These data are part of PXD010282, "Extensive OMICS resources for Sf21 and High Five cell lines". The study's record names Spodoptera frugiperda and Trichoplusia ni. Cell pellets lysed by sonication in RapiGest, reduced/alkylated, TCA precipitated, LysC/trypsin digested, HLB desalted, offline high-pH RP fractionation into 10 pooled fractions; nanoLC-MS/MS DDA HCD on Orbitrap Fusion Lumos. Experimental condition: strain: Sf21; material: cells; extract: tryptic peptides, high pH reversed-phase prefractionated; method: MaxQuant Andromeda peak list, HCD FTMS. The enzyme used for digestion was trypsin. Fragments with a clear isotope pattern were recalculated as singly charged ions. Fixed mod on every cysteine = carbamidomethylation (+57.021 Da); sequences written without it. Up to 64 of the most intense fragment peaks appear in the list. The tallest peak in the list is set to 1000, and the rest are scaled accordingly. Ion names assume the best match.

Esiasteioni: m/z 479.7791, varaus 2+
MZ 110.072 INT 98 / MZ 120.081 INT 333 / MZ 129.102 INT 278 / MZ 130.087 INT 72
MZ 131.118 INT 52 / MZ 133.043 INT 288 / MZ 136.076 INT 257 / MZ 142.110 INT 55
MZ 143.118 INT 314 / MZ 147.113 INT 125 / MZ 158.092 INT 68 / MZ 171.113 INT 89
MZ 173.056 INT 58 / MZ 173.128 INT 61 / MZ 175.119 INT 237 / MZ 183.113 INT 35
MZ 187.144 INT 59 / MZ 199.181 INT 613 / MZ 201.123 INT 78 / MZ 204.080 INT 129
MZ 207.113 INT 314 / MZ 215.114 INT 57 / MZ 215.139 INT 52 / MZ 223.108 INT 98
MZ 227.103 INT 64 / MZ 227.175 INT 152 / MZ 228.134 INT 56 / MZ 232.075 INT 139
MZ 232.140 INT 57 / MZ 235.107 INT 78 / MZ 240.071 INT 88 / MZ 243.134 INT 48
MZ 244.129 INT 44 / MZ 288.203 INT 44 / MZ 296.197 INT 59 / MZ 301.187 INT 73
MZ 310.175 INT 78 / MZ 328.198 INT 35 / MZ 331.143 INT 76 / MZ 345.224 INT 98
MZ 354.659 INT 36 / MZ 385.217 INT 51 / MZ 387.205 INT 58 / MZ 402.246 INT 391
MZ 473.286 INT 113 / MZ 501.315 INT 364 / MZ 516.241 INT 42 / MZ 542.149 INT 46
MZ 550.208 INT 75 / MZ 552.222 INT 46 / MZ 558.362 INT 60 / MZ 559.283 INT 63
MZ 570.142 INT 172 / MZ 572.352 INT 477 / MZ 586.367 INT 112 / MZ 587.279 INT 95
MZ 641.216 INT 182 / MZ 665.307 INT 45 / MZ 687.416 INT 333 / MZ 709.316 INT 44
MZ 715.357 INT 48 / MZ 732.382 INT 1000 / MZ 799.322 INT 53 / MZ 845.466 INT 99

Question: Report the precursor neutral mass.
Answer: 957.544 Da [(m/z − 1.00728) × 2].

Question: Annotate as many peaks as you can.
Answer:
y7	732.382
a2	199.181
y6	572.352
y4	402.246
y5	501.315
internal AV-CO	143.118
immonium C(cam)	133.043
y1	175.119
b2	227.175
internal CA	232.075
internal CA-CO	204.080
y8	845.466
y3	345.224
internal AV	171.113
internal CAV	331.143
y1-NH3	158.092
b3	387.205
y2	232.140
y2-NH3	215.114
internal AVG	228.134
y4-NH3	385.217
y7-NH3	715.357
y3-NH3	328.198

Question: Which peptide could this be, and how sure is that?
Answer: LLCAVGLGR (near certain)

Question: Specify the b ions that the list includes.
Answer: b2 and b3.